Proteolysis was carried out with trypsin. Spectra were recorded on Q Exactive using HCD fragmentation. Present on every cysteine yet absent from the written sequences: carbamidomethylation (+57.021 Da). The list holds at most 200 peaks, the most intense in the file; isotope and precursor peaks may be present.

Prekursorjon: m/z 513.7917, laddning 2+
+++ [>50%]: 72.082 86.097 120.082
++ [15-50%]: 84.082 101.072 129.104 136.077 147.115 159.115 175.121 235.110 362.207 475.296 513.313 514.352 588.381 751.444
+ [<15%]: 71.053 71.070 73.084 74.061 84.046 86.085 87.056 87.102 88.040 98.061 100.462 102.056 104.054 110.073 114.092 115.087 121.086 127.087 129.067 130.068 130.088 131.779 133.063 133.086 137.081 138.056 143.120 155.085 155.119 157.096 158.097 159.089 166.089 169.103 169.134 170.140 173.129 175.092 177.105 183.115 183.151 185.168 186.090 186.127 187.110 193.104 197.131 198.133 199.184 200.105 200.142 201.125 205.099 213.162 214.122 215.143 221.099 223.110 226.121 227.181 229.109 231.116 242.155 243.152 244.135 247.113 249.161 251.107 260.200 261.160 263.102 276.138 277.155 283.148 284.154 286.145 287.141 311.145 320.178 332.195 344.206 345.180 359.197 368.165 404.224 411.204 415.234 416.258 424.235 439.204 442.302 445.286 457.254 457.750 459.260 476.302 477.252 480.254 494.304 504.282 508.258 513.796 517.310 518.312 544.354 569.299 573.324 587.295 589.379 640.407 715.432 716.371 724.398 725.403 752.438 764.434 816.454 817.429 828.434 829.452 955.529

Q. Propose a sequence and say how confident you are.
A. AGFYIITNK
Probability: 99%

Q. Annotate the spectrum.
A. y1 147.12, y2 261.16, y3 362.21, y4 475.30, y5 588.38, y6 751.44, y8 955.53, b2 129.07, b3 276.14, b4 439.20, y1-H2O 129.10, y1-NH3 130.09, y2-NH3 244.14, y3-NH3 345.18, a2 101.07, internal-GF-CO 177.11, internal-IT-H2O 197.13, internal-II-CO 199.18, internal-GF 205.10, internal-IT 215.14, internal-II 227.18, internal-FY-CO 283.15, internal-FY 311.15, internal-GFY 368.17, imm T 74.06, imm K-NH3 84.08, imm L/I 86.10, imm N 87.06, imm F 120.08, imm Y 136.08, imm L/I M+1 87.10, imm F M+1 121.09, imm Y M+1 137.08, internal-FY-CO M+1 284.15, y4 M+1 476.30, y5 M+1 589.38

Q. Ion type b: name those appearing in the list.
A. b2, b3 and b4.